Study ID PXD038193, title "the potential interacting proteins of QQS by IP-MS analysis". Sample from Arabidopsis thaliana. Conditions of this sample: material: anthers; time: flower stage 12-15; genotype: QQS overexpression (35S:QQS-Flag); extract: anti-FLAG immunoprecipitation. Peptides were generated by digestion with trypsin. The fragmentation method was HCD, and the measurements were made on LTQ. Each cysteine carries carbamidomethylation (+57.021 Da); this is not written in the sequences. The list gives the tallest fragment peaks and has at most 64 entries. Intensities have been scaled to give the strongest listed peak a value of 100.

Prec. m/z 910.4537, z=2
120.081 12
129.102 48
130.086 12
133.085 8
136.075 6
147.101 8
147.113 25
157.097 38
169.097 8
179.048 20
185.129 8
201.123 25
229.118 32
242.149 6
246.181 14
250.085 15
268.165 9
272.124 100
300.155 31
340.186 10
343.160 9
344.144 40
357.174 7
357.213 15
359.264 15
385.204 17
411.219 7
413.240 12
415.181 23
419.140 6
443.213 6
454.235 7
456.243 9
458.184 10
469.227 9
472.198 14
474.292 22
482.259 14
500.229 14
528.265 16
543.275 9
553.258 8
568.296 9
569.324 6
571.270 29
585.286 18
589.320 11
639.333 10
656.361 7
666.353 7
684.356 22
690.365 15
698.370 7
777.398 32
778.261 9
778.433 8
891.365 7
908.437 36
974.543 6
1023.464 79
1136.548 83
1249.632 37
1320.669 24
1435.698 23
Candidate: GVDLDALLDMSTDDLVK (almost certain, 99%)
Modified residues: none
Calculated monoisotopic mass: 1818.8921 Da
Mass error: +0.4 ppm
Intensity explained: 76%
Residues whose order the peaks leave open: G1-V2
Explained peaks: [(129.102, "a(2)+"), (130.086, "y(1)-NH3+"), (147.113, "y(1)+"), (157.097, "b(2)+"), (185.129, "int(AL)"), (201.123, "int(DL-CO)"), (229.118, "int(DL)"), (246.181, "y(2)+"), (272.124, "b(3)+"), (300.155, "int(LDA)"), (344.144, "int(DLD)"), (357.213, "a(4)+"), (359.264, "y(3)+"), (385.204, "b(4)+"), (413.240, "int(LDAL)"), (415.181, "int(DLDA)"), (419.140, "int(STDD)"), (443.213, "int(VDLD)"), (474.292, "y(4)+"), (500.229, "b(5)+"), (543.275, "a(6)+"), (553.258, "b(6)-H2O+"), (571.270, "b(6)+"), (589.320, "y(5)+"), (656.361, "a(7)+"), (684.356, "b(7)+"), (690.365, "y(6)+"), (777.398, "y(7)+"), (908.437, "y(8)+"), (1023.464, "y(9)+"), (1136.548, "y(10)+"), (1249.632, "y(11)+"), (1320.669, "y(12)+"), (1435.698, "y(13)+")]